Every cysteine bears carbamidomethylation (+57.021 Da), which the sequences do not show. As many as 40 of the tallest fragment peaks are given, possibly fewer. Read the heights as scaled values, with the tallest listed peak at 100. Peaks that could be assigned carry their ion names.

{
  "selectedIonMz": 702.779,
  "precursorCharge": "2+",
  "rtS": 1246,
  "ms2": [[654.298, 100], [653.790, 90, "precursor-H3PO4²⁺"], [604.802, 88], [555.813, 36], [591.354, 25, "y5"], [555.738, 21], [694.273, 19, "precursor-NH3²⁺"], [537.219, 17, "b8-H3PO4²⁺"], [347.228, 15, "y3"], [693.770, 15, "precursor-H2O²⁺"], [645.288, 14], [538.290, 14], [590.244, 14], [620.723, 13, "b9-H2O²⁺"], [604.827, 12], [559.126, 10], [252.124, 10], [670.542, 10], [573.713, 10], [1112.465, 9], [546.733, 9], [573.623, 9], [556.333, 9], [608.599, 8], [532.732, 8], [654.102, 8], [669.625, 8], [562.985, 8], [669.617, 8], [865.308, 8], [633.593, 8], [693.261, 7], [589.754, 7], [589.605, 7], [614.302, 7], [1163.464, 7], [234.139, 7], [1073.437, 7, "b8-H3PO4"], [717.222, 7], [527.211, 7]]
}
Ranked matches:
- RRS(+79.97)S(+79.97)S(+79.97)PFLSK (0.70)

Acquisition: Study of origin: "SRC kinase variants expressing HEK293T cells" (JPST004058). The sample under study is from Homo sapiens. Experimental condition: strain: HEK293T; material: cell lysate; extract: TiO2 phosphopeptide enrichment. For digestion, trypsin was used.